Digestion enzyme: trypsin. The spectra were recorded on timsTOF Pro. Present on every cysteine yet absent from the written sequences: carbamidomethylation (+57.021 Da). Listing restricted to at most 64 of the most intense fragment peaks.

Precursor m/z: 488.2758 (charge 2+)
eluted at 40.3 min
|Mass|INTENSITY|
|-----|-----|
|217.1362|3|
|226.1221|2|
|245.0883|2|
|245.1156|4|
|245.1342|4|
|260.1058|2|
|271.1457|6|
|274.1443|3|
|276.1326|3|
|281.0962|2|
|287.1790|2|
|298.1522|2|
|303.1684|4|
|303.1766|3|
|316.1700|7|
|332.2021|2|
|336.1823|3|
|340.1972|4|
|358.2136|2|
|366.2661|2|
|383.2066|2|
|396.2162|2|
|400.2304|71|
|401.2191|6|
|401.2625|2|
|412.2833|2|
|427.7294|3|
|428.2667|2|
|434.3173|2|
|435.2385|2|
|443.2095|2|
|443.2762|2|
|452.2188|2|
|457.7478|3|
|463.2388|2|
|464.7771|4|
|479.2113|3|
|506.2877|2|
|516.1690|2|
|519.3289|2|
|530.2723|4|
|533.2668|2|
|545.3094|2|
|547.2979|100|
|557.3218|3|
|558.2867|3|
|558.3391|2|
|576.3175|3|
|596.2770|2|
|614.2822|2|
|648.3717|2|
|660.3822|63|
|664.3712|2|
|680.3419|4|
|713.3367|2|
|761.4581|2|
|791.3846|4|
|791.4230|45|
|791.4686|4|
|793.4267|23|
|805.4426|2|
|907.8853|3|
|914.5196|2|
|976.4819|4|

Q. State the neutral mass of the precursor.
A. That works out to 974.537 Da: (m/z − 1.00728) × 2.

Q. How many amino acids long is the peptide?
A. 9 residues.

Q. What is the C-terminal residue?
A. Residue: arginine (R).

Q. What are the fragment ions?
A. 303.1766: y3 +AGR; 400.2304: y4 +P; 547.2979: y5 +F; 660.3822: y6 +I; 791.4230: y7 +M; 396.2162: y7^2; 316.1700: b3 +ALM; 576.3175: b5 +IF; 383.2066: y4-NH3; 530.2723: y5-NH3; 358.2136: internal-LMI

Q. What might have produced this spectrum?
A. ALMIFPAGR
Confidence: secure, 99%
Other candidates: none

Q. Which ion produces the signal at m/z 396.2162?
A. The identity of the m/z 396.2162 peak is y7^2: the last 7 residues (MIFPAGR), charge 2+.